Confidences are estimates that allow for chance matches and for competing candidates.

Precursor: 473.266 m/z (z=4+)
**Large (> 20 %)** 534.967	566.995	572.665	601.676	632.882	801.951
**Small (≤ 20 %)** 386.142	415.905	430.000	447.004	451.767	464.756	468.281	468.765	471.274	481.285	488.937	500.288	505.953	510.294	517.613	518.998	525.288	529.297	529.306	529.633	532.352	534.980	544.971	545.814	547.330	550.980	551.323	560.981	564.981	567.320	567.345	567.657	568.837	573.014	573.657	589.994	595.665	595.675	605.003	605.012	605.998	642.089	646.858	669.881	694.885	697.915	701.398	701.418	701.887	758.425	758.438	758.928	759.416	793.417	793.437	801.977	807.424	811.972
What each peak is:
  568.837 y9^2
  632.882 y10^2 +K
  701.418 y11^2 +H
  758.425 y12^2 +N
  505.953 y12^3
  801.951 y13^2 +S
  534.967 y13^3
  572.665 y14^3 +L
  601.676 y15^3 +S
  793.437 y13-NH3^2
  468.765 precursor-H2O^4
  758.928 y12^2 iso1
Shortlist:
1. SSLSNHKYVPRRAVLY (highly likely, 90%)
PTMs: none
Elemental formula: C85H136N26O23
Monoisotopic mass: 1889.0272 Da
Share of listed intensity explained: 53%
Bonds covered: 7 of 15
Protein match: Citramalyl-CoA lyase, mitochondrial (Clybl, Q8R4N0)
Location: 33-48
Order taken from the database: Y8-Y16

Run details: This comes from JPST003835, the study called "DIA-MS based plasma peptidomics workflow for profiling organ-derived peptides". Organism: Mus musculus. Recorded for this sample: material: liver; extract: endogenous peptide extract. There was no protease digestion in this experiment. Tandem mass spectra were obtained on timsTOF HT.